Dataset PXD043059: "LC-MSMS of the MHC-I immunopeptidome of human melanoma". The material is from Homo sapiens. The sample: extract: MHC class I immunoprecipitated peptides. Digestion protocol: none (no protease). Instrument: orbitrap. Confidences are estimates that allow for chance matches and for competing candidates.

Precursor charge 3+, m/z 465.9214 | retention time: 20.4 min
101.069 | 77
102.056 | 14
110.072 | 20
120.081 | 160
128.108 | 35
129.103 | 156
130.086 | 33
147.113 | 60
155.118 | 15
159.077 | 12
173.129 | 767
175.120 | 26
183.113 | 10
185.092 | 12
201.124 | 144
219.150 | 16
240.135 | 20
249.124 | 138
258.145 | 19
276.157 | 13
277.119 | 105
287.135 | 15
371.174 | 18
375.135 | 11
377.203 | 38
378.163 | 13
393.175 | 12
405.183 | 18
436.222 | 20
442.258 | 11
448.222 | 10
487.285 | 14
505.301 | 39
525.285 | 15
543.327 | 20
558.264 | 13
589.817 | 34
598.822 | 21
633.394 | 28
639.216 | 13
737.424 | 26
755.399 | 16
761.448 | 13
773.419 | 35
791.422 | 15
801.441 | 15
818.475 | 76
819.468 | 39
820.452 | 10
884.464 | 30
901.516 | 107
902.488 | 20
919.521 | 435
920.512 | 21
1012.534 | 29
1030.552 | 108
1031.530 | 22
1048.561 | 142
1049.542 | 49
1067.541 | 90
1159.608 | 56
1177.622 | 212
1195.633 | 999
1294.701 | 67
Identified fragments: 1195.633: y10; 173.129: a2; 919.521: y8; 1177.622: y10-H2O; 120.081: Imm-F; 129.103: y1-H2O; 201.124: b2; 1048.561: y9; 249.124: internal FE-CO; 1030.552: y9-H2O; 901.516: y8-H2O; 277.119: internal FE; 818.475: y7; 1294.701: y11; 147.113: y1; 505.301: y4; 377.203: y3; 130.086: y1-NH3; 633.394: y5; 1031.530: y9-NH3; 902.488: y8-NH3; 258.145: y2-H2O; 287.135: internal TGQ; 801.441: y7-NH3; 102.056: Imm-E; 487.285: y4-H2O; 276.157: y2; 761.448: y6; 159.077: internal TG; 183.113: b2-H2O
ID: TVFETGQKKTEK
How sure: firm
Also possible: none
Chemical formula: C61H102N16O21 | Theoretical neutral mass: 1394.7405 Da | Precursor error: +1.3 ppm | Cleavages seen: 11 of 11 | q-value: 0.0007 | Species: Homo sapiens | Measured neutral mass: 1394.742 Da